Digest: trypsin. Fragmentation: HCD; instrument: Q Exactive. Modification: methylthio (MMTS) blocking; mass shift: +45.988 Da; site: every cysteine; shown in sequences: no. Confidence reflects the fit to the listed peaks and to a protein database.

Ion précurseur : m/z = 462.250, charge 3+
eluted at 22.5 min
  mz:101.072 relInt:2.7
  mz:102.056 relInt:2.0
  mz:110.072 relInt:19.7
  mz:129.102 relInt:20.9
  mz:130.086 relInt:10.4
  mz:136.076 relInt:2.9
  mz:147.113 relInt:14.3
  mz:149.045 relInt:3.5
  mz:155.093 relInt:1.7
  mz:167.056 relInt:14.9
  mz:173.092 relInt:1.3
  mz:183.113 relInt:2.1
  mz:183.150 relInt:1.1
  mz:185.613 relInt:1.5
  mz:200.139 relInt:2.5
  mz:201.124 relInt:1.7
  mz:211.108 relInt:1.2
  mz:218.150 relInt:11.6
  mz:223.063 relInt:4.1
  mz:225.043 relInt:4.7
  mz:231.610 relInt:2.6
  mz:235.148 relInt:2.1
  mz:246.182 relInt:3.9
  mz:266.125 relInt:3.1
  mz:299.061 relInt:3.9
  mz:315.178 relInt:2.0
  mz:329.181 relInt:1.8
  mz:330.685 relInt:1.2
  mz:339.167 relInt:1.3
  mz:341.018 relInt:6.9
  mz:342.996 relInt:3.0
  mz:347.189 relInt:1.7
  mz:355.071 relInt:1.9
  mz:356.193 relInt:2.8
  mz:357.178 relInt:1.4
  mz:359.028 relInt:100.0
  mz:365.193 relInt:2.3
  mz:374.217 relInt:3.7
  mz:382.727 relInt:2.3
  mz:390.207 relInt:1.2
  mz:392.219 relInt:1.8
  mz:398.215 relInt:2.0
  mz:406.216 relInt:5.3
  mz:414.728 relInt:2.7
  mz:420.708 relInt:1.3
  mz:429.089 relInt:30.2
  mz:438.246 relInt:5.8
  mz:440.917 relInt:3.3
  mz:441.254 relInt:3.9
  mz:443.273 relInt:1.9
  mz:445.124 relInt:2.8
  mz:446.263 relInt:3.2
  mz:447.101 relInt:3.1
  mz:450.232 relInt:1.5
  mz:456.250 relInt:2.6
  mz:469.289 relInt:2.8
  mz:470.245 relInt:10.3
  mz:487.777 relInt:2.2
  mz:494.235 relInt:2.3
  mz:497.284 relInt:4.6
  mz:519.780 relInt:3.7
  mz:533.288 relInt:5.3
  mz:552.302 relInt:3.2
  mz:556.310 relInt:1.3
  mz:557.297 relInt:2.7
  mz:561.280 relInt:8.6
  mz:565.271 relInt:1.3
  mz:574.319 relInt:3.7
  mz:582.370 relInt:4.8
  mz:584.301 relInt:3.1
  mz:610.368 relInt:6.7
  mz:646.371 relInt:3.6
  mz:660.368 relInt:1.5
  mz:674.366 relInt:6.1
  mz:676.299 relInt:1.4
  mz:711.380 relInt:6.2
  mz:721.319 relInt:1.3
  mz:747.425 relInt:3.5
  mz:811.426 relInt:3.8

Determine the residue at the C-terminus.
Lysine, i.e. K.

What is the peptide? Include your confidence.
{"RTGM[Oxidation]VIHQVEAK": "99%"}

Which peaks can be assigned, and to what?
y1-H2O at 129.10; Imm-H at 110.07; y1 at 147.11; y2 at 218.15; y1-NH3 at 130.09; b8(2+) at 470.25; b5 at 561.28; b6-CH4SO at 610.37; y6 at 711.38; b6 at 674.37; b7(2+) at 406.22; a5 at 533.29; b5-CH4SO at 497.28; p-CH4SO(3+) isotope at 441.25; b7 at 811.43; b9(2+) at 519.78; y5 at 574.32; a6 at 646.37; b7-CH4SO at 747.43; p-CH4SO(3+) at 440.92; y4 at 446.26; b10(2+) at 584.30; y6(2+) at 356.19; y5-NH3 at 557.30; Imm-Q at 101.07; p-H2O(3+) at 456.25; b4(2+) at 231.61; y2-H2O at 200.14; internal HQVE at 494.24; internal HQV at 365.19; b3 at 315.18; b4-CH4SO at 398.22; Imm-E at 102.06; y3-H2O at 329.18; y3 at 347.19; y2-NH3 at 201.12; internal QVE at 357.18; y5-H2O at 556.31; internal QVE-H2O at 339.17